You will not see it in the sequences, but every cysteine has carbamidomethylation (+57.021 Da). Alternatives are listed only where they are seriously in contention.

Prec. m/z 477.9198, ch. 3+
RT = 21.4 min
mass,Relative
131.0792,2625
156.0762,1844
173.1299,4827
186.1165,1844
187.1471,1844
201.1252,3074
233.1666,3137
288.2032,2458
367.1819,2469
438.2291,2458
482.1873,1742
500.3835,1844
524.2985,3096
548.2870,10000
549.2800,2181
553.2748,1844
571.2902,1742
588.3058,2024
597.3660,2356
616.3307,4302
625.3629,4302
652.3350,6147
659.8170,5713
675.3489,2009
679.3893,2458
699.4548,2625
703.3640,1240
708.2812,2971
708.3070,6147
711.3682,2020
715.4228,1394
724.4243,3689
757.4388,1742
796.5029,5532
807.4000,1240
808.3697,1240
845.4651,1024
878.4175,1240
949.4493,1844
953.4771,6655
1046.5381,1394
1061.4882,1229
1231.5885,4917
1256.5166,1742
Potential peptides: {"SIGKPAAVCEMIR": "very high"}
Mods: only the fixed ones
Chemical formula: C60H106N18O18S2
Precursor mass error: +0.1 ppm
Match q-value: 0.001
Protein match: Amidase (X801_01504, A0A1S8X833)
Residues: 398-410
Measured neutral mass: 1430.738 Da
Assigned peaks: 288.2032 [y2], 548.2870 [y4], 708.3070 [y5], 807.4000 [y6], 878.4175 [y7], 949.4493 [y8], 201.1252 [b2], 625.3629 [b7], 724.4243 [b8], 173.1299 [a2], 597.3660 [a7]

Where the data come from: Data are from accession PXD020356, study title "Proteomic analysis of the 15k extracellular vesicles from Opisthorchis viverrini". Species of origin: Opisthorchis viverrini. Digestion: trypsin. Instrument: TripleTOF 6600.